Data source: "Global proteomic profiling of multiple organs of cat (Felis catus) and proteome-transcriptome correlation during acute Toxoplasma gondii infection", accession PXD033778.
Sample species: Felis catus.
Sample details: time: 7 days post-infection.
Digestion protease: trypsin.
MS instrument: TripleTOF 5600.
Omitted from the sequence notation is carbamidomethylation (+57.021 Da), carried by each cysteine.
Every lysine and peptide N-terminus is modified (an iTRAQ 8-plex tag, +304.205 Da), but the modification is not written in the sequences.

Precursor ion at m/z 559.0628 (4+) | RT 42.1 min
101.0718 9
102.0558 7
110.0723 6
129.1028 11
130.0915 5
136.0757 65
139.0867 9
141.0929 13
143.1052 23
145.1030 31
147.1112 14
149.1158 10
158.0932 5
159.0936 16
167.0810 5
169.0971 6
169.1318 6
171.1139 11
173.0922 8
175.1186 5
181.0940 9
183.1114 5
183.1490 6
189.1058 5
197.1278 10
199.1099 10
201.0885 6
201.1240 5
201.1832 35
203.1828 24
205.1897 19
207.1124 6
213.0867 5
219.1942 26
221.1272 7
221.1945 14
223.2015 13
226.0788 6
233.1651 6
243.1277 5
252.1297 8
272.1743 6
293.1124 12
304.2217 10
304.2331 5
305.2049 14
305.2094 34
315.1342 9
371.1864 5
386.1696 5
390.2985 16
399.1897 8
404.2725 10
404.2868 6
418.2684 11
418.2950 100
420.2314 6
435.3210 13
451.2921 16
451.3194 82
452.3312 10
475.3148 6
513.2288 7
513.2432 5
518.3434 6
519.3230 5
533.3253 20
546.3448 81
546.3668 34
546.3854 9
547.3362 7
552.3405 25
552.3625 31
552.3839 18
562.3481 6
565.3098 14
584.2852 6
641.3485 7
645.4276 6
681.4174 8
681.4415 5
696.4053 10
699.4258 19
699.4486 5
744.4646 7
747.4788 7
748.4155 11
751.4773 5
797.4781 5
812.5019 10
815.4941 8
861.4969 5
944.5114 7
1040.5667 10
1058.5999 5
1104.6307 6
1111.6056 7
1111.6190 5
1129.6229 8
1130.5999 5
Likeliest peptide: LQPTAENAYELFTK (secure)
Modifications: only the fixed ones
Molecular formula: C88[13C]14H161N23[15N]2O30
Calculated monoisotopic mass: 2232.2252 Da
Precursor error: -1.4 ppm
Neutral mass: 2232.222 Da
Residues the ladder does not order: P3-T4, E6-A8, Y9-L11
Fragment assignments: 101.0718 Imm-Q, 102.0558 Imm-E, 136.0757 Imm-Y, 386.1696 int. AENA, 390.2985 a1, 399.1897 int. PTAE, 418.2950 b1, 451.3194 y1, 513.2288 int. PTAEN, 546.3448 b2, 552.3625 y2, 681.4174 y3-H2O, 699.4258 y3, 744.4646 b4, 797.4781 b5-H2O, 815.4941 b5, 1040.5667 b7-H2O, 1104.6307 y6, 1111.6056 b8-H2O, 1129.6229 b8